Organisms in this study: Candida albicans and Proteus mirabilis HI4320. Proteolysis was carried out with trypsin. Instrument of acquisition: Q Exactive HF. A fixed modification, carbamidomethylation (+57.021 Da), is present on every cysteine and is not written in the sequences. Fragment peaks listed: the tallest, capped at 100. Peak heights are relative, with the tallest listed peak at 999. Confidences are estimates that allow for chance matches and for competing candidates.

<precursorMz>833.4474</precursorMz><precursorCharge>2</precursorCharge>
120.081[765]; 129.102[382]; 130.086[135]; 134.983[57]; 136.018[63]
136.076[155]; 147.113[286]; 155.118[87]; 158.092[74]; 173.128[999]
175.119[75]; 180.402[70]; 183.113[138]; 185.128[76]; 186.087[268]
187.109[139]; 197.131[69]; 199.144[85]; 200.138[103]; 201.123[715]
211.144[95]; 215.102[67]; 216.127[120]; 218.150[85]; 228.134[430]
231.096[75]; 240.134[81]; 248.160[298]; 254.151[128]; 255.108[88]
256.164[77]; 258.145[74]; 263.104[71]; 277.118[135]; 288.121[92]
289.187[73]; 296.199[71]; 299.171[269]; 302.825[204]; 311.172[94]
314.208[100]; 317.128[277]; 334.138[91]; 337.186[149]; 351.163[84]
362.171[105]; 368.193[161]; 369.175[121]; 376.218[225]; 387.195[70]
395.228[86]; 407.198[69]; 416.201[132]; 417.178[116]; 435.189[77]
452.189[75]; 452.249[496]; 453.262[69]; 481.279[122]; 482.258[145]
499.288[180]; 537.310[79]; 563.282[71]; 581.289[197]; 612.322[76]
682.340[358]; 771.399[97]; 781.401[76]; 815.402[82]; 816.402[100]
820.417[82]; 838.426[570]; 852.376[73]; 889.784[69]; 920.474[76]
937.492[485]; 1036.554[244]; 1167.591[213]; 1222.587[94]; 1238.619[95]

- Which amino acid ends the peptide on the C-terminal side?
  K, lysine.

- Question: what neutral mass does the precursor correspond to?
  1664.880 Da, where the mass equals 2 times (m/z − 1.00728).

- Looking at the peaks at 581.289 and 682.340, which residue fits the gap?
  Gap 101.051: threonine (T), residue mass 101.048.

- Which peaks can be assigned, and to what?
  imm(F) 120.081
y1-H2O 129.102
y1-NH3 130.086
y1 147.113
internal NA-CO 158.092
a2 173.128
b2-H2O 183.113
internal NA 186.087
internal VV 199.144
internal LN-CO 200.138
b2 201.123
internal LN 228.134
internal TE 231.096
internal GVT-H2O 240.134
y2 248.160
internal VVG 256.164
internal GVT 258.145
internal TEG 288.121
b3-H2O 296.199
internal LNA 299.171
b3 314.208
internal NAM 317.128
internal EGF 334.138
y3 395.228
internal TEGF 435.189
y4 452.249
b5-H2O 481.279
b5-NH3 482.258
b5 499.288
y5-H2O 563.282
y5 581.289
b6-H2O 612.322
y6 682.340
y7 781.401
y8-H2O 820.417
y8 838.426
y9-NH3 920.474
y9 937.492
y10 1036.554
y11 1167.591

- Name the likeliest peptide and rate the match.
  SLLNAMVVGVTEGFTK (prob. 99%)

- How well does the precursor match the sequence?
  The error is -0.3 ppm, given a calculated m/z of 833.4476.